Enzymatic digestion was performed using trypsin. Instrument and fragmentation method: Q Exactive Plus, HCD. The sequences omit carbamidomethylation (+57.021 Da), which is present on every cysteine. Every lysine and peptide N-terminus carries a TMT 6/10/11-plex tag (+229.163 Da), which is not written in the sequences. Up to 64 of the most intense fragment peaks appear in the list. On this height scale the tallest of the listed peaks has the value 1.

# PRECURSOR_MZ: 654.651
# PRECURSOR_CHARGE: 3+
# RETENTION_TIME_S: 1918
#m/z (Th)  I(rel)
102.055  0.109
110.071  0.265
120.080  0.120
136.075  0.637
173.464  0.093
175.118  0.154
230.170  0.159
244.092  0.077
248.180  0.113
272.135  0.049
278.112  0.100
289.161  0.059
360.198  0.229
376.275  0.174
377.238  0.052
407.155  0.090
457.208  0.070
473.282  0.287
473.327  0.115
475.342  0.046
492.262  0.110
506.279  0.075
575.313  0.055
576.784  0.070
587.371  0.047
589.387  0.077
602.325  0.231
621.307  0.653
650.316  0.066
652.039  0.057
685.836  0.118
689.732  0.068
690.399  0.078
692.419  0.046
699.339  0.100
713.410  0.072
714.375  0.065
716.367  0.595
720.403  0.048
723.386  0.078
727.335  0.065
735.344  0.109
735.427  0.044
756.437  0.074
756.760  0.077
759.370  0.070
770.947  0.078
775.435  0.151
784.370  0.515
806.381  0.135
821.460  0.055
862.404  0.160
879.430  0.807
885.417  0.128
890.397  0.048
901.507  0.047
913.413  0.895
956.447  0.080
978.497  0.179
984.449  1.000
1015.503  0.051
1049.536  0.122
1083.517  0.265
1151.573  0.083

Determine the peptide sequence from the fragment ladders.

A precursor at m/z 654.651 with charge 3+ means a neutral mass of 1960.931 Da.

Reading from the C-terminal end, the y series starts at water plus a proton (19.018):
y1 175.118: +156.100 = R
y2 289.161: +114.043 = N
y3 360.198: +71.037 = A
y4 473.282: +113.084 = L/I
y5 602.325: +129.043 = E
y6 716.367: +114.042 = N
y7 879.430: +163.063 = Y
y8 978.497: +99.067 = V
y9 1049.536: +71.039 = A
The last y ion falls 912.40 short of MH+, which corresponds to an unresolved gap

b ladder from the N-terminus, baseline proton = 1.007:
b1 377.238: +376.231 = F with the terminal +229.16
b2 506.279: +129.041 = E
b3 621.307: +115.028 = D
b4 784.370: +163.063 = Y
b5 913.413: +129.043 = tentatively E
b6 984.449: +71.036 = A
b7 1083.517: +99.068 = V

These singly charged ions give only part of the sequence: FEDY[gap 129.043]AVYNELANR. L is written for L/I.

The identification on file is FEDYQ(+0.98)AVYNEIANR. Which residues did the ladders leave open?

The gap of 129.043 is Q(+0.98), calculated 129.043.
The whole peptide comes to 1960.937 Da, against 1960.931 measured.

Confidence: 0.99
Annotation: 175.118 is y1 | 289.161 is y2 | 360.198 is y3 | 473.282 is y4 | 602.325 is y5 | 716.367 is y6 | 879.430 is y7 | 978.497 is y8 | 1049.536 is y9 | 377.238 is b1 | 506.279 is b2 | 621.307 is b3 | 784.370 is b4 | 913.413 is b5 | 984.449 is b6 | 1083.517 is b7 | 272.135 is y2-NH3 | 699.339 is y6-NH3 | 862.404 is y7-NH3 | 885.417 is a5 | 244.092 is internal NE | 278.112 is internal YN | 407.155 is internal YNE | 102.055 is E immonium | 120.080 is F immonium | 136.075 is Y immonium | 230.170 is cleaved tag